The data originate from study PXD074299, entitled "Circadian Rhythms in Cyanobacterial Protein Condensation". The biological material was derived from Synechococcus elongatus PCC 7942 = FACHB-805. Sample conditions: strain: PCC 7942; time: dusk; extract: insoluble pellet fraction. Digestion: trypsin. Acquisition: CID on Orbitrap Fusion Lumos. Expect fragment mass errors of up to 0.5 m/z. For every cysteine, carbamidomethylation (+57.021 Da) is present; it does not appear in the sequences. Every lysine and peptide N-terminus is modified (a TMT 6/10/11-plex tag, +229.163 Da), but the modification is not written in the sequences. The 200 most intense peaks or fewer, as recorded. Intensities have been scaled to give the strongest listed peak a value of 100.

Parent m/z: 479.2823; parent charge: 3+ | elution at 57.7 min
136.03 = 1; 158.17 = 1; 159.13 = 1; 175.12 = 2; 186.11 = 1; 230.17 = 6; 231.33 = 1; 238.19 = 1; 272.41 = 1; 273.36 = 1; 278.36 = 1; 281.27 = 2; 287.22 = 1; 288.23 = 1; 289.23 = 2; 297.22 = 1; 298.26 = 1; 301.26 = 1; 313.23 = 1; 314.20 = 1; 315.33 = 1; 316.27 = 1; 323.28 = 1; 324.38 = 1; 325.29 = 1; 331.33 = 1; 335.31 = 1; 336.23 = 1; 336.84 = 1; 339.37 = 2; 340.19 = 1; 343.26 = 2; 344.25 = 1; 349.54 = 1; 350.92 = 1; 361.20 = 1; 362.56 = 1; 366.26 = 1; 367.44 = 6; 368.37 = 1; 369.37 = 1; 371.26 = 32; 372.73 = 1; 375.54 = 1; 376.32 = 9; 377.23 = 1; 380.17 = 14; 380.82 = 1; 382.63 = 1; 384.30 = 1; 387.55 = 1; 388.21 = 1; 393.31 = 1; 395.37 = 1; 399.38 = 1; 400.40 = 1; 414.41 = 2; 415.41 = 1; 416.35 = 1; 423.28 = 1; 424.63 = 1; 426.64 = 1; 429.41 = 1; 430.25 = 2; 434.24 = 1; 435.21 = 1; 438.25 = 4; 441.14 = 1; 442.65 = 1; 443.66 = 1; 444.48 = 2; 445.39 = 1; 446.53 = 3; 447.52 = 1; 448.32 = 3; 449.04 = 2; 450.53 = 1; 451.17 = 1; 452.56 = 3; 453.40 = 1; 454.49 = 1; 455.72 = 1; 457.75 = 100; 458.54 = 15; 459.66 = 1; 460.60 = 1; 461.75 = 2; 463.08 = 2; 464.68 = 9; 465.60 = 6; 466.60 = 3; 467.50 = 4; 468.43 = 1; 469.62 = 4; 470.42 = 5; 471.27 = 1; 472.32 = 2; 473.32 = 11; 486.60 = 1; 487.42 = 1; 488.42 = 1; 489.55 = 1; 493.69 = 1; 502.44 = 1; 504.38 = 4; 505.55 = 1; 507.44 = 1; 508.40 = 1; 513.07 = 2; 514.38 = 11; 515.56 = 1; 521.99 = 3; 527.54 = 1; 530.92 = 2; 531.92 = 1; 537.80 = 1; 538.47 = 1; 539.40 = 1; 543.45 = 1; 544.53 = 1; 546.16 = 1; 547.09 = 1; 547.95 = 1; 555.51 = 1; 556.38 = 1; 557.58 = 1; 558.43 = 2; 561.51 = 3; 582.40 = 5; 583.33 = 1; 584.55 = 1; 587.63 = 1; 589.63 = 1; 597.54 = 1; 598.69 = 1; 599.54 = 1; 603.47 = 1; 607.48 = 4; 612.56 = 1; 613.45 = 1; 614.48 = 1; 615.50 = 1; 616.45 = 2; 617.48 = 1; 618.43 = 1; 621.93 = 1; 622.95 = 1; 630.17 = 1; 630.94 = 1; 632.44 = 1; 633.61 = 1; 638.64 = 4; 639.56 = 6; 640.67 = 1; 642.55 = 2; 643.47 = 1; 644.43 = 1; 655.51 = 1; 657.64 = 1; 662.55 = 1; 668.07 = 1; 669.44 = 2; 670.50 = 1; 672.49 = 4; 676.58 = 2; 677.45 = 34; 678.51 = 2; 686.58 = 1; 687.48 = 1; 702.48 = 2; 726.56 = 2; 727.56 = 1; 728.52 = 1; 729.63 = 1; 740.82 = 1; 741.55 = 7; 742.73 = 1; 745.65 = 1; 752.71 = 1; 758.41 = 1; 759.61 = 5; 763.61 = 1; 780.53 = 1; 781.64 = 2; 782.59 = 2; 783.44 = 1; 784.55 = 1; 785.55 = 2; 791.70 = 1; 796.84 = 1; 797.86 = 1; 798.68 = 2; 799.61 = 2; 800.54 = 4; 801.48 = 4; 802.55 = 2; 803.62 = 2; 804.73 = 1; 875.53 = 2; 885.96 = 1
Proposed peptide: GQVYPTGQK 99%
Modifications: only the fixed ones; Molecular formula: C59[13C]8H108N14[15N]2O18; Calculated monoisotopic mass: 1434.8237 Da; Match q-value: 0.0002; Protein match: Cytochrome f (petA, Q31NV8); Location: 198-206; Observed mass: 1434.825 Da; Order taken from the database: G1-V3, P5-T6
Assigned peaks: 371.26 (y5-H2O++); 376.32 (y1); 377.23 (y1 isotope); 380.17 (y5++); 438.25 (b6++); 457.75 (b7-H2O++); 461.75 (y6++); 473.32 (parent-H2O+++); 504.38 (y2); 505.55 (y2 isotope); 514.38 (b3); 515.56 (b3 isotope); 530.92 (b8++); 561.51 (y3); 677.45 (b4); 678.51 (b4 isotope); 759.61 (y5)